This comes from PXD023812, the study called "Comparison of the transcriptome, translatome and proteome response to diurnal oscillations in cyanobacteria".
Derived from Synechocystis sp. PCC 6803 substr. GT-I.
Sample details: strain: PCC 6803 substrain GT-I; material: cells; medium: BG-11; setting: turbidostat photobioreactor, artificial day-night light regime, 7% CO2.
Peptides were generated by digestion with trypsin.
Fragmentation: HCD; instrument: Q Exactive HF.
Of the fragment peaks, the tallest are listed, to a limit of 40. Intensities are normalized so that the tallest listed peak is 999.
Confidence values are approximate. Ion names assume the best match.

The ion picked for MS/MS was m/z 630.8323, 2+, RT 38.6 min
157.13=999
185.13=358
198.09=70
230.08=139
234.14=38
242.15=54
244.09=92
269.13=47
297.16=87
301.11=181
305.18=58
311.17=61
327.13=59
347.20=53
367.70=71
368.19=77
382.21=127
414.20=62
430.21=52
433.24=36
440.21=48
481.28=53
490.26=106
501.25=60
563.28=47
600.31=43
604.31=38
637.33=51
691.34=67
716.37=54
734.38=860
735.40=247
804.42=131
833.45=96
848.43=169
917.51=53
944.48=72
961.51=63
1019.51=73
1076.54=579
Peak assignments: 234.14 [y(2)], 305.18 [y(3)], 433.24 [y(4)], 490.26 [y(5)], 637.33 [y(6)], 734.38 [y(7)], 367.70 [y(7)^2], 833.45 [y(8)], 1019.51 [y(10)], 1076.54 [y(11)], 185.13 [b(2)], 242.15 [b(3)], 716.37 [y(7)-H2O], 944.48 [y(9)-H2O], 157.13 [a(2)], 244.09 [int. GGT[Formyl]], 430.21 [int. PFGQ], 501.25 [int. PFGQA]
Suggested sequence: ALGGT[Formyl]VPFGQASK, probable
Matched intensity: 66%
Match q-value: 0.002
From protein: Phycobilisome 32.1 kDa linker polypeptide, phycocyanin-associated, rod 1 (cpcC1, P73203)
Location: 225-237